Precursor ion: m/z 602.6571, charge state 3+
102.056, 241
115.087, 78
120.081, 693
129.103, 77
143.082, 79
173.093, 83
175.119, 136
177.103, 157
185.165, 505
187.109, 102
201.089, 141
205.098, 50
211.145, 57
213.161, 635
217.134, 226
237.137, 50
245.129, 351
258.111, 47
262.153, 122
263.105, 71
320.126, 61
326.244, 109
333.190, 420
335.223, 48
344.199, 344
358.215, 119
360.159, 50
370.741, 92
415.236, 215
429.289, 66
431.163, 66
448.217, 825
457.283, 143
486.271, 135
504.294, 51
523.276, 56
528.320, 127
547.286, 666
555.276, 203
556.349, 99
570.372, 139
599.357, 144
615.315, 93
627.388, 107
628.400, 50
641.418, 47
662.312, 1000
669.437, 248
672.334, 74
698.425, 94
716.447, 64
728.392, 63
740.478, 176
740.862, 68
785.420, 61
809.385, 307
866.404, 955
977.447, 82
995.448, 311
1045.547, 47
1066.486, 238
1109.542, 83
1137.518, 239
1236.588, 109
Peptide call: LVLPFVAAEGFDVDASR (99%)
Molecular formula: C83H128N20O25
Theoretical neutral mass: 1804.9359 Da
Mass error: +7.5 ppm
Cleavages seen: 14 of 16
Protein: Glutamate--tRNA ligase (gltX, Q728Q1)
Residues: 321-337
Species: Nitratidesulfovibrio vulgaris
Marked peaks:
175.12 y1+
262.15 y2+
333.19 y3+
448.22 y4+
547.29 y5+
662.31 y6+
809.39 y7+
866.40 y8+
995.45 y9+
1066.49 y10+
1137.52 y11+
1236.59 y12+
740.86 y14++
213.16 b2+
326.24 b3+
570.37 b5+
669.44 b6+
740.48 b7+
977.45 y9-H2O+
185.17 a2+
115.09 internal AA-CO
143.08 internal AA
173.09 internal AE-CO
177.10 internal GF-CO
201.09 internal AE
205.10 internal GF
211.15 internal LP
217.13 internal PF-CO
245.13 internal PF
258.11 internal AEG
263.11 internal FD
320.13 internal GFD
344.20 internal PFV
358.22 internal LPF
415.24 internal PFVA
457.28 internal VLPF
486.27 internal PFVAA
615.32 internal PFVAAE
102.06 immonium E
120.08 immonium F

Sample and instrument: Organisms in this study: Nitratidesulfovibrio vulgaris str. Hildenborough and Methanococcus maripaludis S2. Sample details: material: whole cells; medium: CCMA medium, anaerobic, 37 °C; time: stationary phase. Proteins were proteolysed with trypsin. Measured on Orbitrap Exploris 480 (HCD).